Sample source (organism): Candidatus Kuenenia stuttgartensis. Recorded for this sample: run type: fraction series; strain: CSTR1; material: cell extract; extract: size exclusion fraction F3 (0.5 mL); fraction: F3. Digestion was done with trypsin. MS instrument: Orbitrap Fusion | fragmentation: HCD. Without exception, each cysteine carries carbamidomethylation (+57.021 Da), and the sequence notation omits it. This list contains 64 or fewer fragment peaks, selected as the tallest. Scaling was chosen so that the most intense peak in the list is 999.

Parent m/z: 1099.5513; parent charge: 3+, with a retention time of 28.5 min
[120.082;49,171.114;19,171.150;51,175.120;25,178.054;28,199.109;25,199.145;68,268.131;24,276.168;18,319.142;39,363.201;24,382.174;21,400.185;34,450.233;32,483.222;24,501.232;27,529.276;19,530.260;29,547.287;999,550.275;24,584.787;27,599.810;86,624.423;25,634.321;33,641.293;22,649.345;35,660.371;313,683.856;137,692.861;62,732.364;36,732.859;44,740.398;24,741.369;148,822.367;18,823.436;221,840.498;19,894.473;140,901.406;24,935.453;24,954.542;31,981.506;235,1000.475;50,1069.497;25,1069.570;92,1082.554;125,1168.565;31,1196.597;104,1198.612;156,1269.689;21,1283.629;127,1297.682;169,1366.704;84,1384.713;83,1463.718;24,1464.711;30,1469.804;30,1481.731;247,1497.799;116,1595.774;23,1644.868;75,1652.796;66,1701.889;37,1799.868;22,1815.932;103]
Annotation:
ion	m/z
y1	175.12
y2	276.17
y3	363.20
y4	450.23
y5	547.29
y6	660.37
y7	823.44
y8	894.47
y9	981.51
y10	1082.55
y11	1196.60
y12	1283.63
y14	1481.73
y14 2+	741.37
y15	1595.77
y16	1652.80
y17	1799.87
b2	199.15
b6	624.42
b8	840.50
b9	954.54
b10	1069.57
b11	1198.61
b11 2+	599.81
b12	1297.68
b12 2+	649.35
b13	1384.71
b13 2+	692.86
b14	1497.80
b15	1644.87
b16	1701.89
b17	1815.93
y5-H2O	529.28
y5-NH3	530.26
y14-H2O	1463.72
y14-NH3	1464.71
y14-H2O 2+	732.36
y14-NH3 2+	732.86
b13-H2O	1366.70
b13-H2O 2+	683.86
b14-H2O 2+	740.40
a2	171.15
a12	1269.69
a14	1469.80
internal GI	171.11
internal PT	199.11
internal FGN	319.14
internal NPTS	400.19
internal PTSNT	501.23
Imm-F	120.08
Candidates, best first:
  VVVGIRDTNDEVSLFGNPTSNTSAYLPSSTR | high
Modifications: none; Calculated mass: 3295.6321 Da; Cleavages seen: 24 of 30; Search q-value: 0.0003; Precursor neutral mass: 3295.632 Da